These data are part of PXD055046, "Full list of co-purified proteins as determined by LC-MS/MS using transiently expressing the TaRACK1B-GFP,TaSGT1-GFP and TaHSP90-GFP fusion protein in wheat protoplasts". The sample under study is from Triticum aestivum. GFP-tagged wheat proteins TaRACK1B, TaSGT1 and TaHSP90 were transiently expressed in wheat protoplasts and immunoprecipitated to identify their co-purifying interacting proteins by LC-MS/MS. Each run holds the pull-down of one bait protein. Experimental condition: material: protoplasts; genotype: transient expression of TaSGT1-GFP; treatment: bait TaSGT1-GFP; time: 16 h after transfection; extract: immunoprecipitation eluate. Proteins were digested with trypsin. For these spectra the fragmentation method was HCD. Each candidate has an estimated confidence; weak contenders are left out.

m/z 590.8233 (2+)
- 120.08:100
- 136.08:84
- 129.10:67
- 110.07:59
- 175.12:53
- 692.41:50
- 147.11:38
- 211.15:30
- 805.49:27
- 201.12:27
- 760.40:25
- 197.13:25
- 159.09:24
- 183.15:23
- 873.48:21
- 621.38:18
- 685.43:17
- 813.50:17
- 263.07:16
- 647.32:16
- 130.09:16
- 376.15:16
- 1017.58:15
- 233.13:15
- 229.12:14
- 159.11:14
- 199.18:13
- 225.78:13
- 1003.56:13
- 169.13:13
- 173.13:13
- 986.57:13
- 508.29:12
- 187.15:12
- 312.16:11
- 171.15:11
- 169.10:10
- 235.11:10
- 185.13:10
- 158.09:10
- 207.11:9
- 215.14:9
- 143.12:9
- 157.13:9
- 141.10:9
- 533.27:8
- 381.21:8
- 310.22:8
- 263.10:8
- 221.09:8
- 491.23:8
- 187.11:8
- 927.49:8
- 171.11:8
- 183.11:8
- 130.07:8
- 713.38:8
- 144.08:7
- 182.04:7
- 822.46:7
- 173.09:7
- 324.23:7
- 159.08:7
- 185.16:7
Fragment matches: {"Imm-F": 120.08, "y1": 175.12, "y6": 692.41, "y7": 805.49, "a2": 201.12, "b7": 760.40, "y5": 621.38, "b3": 376.15, "b2": 229.12, "y9-CH4SO": 1003.56, "y4": 508.29, "b3-CH4SO": 312.16, "y1-NH3": 158.09}
Best match: IDM(+15.99)IALSFVR, probability 0.99
PTMs: oxidation on M3
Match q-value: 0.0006
Order not shown by the fragments: I1-D2, F8-V9